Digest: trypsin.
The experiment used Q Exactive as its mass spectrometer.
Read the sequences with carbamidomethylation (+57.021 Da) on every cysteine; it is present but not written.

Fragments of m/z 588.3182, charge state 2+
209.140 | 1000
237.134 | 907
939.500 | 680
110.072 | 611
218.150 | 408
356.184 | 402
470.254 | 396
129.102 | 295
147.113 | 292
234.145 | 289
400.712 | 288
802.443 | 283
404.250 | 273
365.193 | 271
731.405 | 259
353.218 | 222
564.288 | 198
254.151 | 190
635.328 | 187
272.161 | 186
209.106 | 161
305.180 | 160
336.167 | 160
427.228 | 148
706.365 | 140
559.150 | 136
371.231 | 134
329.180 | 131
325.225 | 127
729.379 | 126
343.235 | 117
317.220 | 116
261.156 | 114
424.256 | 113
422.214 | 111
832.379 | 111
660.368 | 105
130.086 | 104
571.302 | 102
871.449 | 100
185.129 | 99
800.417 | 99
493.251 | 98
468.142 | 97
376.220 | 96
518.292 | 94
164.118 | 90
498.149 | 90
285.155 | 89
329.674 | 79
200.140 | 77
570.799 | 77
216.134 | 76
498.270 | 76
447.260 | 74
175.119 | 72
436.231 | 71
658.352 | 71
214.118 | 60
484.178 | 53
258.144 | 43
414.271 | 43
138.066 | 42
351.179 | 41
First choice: HVHAAAAAAAASK (99%)
Calculated mass: 1174.6207 Da
Backbone bonds with an ion: 10 of 12
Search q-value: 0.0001
Measured neutral mass: 1174.622 Da
Order not shown by the fragments: H1-V2
Fragment annotation: 147.113 = y(1); 234.145 = y(2); 305.180 = y(3); 376.220 = y(4); 447.260 = y(5); 518.292 = y(6); 660.368 = y(8); 731.405 = y(9); 802.443 = y(10); 939.500 = y(11); 470.254 = y(11)^2; 237.134 = b(2); 329.674 = b(7)^2; 729.379 = b(8); 365.193 = b(8)^2; 800.417 = b(9); 400.712 = b(9)^2; 871.449 = b(10); 436.231 = b(10)^2; 129.102 = y(1)-H2O; 130.086 = y(1)-NH3; 216.134 = y(2)-H2O; 356.184 = b(3)-H2O; 209.140 = a(2); 214.118 = internal AAA; 285.155 = internal AAAA; 351.179 = internal HAAA; 110.072 = imm(H)